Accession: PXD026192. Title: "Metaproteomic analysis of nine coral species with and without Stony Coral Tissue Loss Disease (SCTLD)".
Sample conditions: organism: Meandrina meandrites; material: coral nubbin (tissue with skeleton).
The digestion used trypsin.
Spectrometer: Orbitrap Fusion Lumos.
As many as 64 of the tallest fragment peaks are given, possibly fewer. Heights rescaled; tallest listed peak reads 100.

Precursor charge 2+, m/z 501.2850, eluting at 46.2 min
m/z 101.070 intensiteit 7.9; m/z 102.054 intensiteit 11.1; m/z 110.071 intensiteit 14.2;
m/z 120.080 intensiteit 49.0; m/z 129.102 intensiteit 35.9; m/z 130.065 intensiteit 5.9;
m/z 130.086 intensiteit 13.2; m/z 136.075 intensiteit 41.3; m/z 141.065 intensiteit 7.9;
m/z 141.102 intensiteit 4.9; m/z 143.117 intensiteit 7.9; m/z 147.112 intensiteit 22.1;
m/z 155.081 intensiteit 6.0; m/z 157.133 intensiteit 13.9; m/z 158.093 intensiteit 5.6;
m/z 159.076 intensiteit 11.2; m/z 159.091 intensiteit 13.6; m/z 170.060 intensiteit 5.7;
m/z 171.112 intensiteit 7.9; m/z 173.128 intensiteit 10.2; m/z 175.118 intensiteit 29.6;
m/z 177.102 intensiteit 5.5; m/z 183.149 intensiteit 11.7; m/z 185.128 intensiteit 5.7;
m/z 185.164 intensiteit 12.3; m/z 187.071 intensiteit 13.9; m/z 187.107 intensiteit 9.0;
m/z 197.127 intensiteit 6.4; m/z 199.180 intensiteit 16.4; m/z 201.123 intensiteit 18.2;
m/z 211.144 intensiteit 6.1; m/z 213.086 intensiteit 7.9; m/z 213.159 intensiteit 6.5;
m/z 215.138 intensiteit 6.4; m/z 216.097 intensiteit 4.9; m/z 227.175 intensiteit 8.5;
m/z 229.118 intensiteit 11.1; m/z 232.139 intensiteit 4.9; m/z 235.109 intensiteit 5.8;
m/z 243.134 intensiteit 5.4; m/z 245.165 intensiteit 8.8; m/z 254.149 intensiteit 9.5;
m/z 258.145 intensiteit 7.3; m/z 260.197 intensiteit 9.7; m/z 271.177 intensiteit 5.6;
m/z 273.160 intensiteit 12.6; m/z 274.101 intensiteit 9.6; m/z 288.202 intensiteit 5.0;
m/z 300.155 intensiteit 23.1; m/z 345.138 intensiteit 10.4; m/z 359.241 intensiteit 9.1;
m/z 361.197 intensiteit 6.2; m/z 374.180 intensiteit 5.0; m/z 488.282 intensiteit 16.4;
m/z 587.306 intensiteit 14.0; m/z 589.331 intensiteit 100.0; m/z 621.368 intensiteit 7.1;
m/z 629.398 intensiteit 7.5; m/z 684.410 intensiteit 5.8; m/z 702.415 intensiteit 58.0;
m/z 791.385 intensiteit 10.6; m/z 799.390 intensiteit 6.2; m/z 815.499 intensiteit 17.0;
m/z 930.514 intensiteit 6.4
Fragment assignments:
* 589.331 = y5
* 702.415 = y6
* 175.118 = y1
* 300.155 = b3
* 815.499 = y7
* 488.282 = y4
* 187.071 = b2
* 159.076 = a2
* 102.054 = imm E
* 359.241 = y3
* 930.514 = y8
* 684.410 = y6-H2O
* 271.177 = y2-NH3
* 158.093 = y1-NH3
* 288.202 = y2
Suggested sequence: ADLLTEALR [very strong]
Modifications: none
Elemental formula: C43H76N12O15
Intensity explained: 37%
Precursor neutral mass: 1000.555 Da
Residues the ladder does not order: none